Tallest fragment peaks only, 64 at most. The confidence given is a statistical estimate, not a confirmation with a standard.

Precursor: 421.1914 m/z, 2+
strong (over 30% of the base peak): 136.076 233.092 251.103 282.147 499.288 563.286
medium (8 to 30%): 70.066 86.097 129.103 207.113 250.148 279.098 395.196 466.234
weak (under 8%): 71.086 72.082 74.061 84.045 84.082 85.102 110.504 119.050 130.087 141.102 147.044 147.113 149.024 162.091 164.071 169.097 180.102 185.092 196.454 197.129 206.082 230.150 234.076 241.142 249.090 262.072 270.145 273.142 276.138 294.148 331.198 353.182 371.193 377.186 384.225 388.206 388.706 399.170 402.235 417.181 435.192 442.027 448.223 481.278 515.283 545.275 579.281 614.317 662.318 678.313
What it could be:
  YDPATM[Oxidation]K	near certain, 99%
Mods: oxidation on M6; Elemental formula: C36H56N8O13S; Precursor error: -0.6 ppm; Matched intensity: 78%; Cleavages seen: 6 of 6; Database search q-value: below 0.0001; Protein: Glyceraldehyde-3-phosphate dehydrogenase (GAPDHS, A0A671WFH9); Protein positions: 139-145
Annotation:
70.066: imm. P
74.061: imm. T
84.082: imm. K-NH3
129.103: y1-H2O
130.087: y1-NH3
136.076: imm. Y
141.102: int PA-CO
147.113: y1
169.097: int PA
230.150: y2-CH4SO
249.090: int TM[Oxidation]
250.148: y5-CH4SO^2
251.103: a2
270.145: int PAT
273.142: y5-H2O^2
276.138: y2-H2O
279.098: b2
282.147: y5^2
294.148: y2
331.198: y3-CH4SO
377.186: y3-H2O
395.196: y3
402.235: y4-CH4SO
417.181: int PATM[Oxidation]
448.223: y4-H2O
466.234: y4
499.288: y5-CH4SO
545.275: y5-H2O
563.286: y5
614.317: y6-CH4SO
678.313: y6

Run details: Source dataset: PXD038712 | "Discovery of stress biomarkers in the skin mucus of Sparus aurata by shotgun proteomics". This one is from Sparus aurata. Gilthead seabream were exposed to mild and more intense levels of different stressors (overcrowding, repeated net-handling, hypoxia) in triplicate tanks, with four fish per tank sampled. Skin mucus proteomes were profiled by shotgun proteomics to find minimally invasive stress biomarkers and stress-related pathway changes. Conditions of this sample: material: skin mucus; treatment: hypoxia. The proteins were cleaved with trypsin. MS instrument: Q Exactive.